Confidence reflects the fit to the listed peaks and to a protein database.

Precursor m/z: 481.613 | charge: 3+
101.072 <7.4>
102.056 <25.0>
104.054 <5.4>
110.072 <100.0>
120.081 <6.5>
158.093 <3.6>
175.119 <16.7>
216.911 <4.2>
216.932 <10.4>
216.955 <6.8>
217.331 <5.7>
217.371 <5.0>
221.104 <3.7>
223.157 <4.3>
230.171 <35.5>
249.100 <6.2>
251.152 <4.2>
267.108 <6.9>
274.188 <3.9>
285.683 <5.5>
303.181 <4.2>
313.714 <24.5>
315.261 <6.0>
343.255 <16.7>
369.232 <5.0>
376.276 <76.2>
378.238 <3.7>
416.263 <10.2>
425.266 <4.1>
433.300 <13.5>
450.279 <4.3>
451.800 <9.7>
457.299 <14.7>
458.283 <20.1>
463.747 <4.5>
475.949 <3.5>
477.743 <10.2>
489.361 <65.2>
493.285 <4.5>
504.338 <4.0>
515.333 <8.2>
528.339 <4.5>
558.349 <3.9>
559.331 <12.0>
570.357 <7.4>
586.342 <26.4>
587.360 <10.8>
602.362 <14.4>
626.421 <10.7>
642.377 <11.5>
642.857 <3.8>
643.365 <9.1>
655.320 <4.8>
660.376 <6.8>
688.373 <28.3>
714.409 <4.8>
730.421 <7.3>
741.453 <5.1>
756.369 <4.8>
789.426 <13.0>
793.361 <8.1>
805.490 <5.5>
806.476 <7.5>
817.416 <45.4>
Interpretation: [+229.1629]-LDTEEHLK[+229.1629]
Posterior probability: 0.99
Competing matches: -
PTMs: a TMT 6/10/11-plex tag on the N-terminus and a TMT 6/10/11-plex tag on K8; Chemical formula: C58[13C]8H109N13[15N]2O20; Monoisotopic mass: 1441.8182 Da; Intensity explained: 63%; Bonds covered: 7 of 7; Source protein: Polyribonucleotide nucleotidyltransferase 1, mitochondrial (Pnpt1, G3V6G7); Residues: 318-325; Taxon: Rattus norvegicus; Observed mass: 1441.817 Da; Stretches of unproven order: none
Explained peaks: 110.07: imm. H; 376.28: y1; 489.36: y2; 817.42: b5; 230.17: tag ion; 688.37: b4; 102.06: imm. E; 313.71: y3²⁺; 458.28: b2; 343.26: b1; 789.43: a5; 559.33: b3; 626.42: y3; 477.74: b6²⁺; 267.11: int(EH); 660.38: a4; 249.10: int(EH-H2O); 315.26: a1; 369.23: y4-H2O²⁺; 493.29: y6²⁺; 223.16: int(HL-CO); 251.15: int(HL); 378.24: y4²⁺

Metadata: The sample derives from Rattus norvegicus. Experimental condition: material: adenohypophysis; multiplexed conditions: negative control and GnRH (gonadorelin) treated. The proteins were cleaved with trypsin. Recorded with HCD fragmentation (instrument: Q Exactive HF).